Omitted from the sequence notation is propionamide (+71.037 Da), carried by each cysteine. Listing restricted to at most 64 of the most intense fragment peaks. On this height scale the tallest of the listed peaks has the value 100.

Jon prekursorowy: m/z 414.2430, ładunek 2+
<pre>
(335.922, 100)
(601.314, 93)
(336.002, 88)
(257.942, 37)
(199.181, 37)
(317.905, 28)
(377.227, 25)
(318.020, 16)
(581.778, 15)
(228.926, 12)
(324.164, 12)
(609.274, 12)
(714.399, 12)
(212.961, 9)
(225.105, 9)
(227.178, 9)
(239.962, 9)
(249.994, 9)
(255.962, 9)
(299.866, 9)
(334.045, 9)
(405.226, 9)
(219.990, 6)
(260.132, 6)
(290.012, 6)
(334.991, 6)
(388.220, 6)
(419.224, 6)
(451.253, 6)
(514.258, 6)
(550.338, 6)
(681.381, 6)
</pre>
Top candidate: LISHVMK [95%]
Elemental formula: C37H66N10O9S
Calculated monoisotopic mass: 826.4735 Da
Precursor mass error: -2.5 ppm
Share of listed intensity explained: 30%
Bond coverage: 5 of 6
Protein match: L-lactate dehydrogenase (ldha, A0A8C4EFY2)
Taxon: Dicentrarchus labrax
Neutral mass: 826.471 Da
Identified fragments:
377.227,y3
601.314,y5
714.399,y6
227.178,b2
550.338,b5
681.381,b6
199.181,a2

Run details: Organism of origin: Dicentrarchus labrax. Conditions of this sample: run type: pooled QC. Proteins were cut into peptides with trypsin. Which instrument? TripleTOF 5600.